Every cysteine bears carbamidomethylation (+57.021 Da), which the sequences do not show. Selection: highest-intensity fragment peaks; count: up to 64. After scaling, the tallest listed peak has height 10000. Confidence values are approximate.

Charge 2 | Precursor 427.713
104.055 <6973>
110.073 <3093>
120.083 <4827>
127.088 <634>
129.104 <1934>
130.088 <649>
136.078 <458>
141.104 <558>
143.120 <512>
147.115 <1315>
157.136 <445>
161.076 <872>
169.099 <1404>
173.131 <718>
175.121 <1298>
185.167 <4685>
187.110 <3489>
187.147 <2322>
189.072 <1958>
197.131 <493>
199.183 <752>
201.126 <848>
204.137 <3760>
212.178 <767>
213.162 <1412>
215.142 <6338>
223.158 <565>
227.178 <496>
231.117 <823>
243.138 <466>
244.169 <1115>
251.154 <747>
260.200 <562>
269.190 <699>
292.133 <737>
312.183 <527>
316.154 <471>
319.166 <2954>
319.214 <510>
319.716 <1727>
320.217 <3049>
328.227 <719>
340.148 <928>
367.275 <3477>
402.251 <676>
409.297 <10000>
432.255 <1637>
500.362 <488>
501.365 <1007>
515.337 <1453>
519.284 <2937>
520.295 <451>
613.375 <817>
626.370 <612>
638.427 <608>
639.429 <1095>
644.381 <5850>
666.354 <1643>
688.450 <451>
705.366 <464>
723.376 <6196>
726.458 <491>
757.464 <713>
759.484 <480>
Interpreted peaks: 147.115 -> y1, 204.137 -> y2, 319.166 -> y3, 432.255 -> y4, 519.284 -> y5, 666.354 -> y6, 723.376 -> y7, 189.072 -> b2, 129.104 -> y1-18, 130.088 -> y1-17, 187.110 -> y2-17, 705.366 -> y7-18, 161.076 -> a2, 292.133 -> int GFS, 316.154 -> int SIN[+0.9840], 104.055 -> M immonium, 120.083 -> F immonium
First choice: MGFSIN[+0.9840]GK 0.99
Modified residues: deamidation on N6 | Molecular formula: C37H59N9O12S | Monoisotopic mass: 853.4004 Da | Cleavages seen: 7 of 7 | Protein: Ethanolamine ammonia-lyase large subunit (eutB, A0AAW9JR96) | Position in protein: 434-441 | Organism: Carnobacterium maltaromaticum | Precursor neutral mass: 853.411 Da | Order not shown by the fragments: none

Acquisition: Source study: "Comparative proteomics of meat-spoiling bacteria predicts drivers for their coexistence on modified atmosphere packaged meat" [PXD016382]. Recorded for this sample: material: bacterial cells; medium: meat simulation medium; time: exponential growth phase. Proteins were proteolysed with trypsin. Precursors were fragmented using HCD; instrument: Q Exactive HF-X.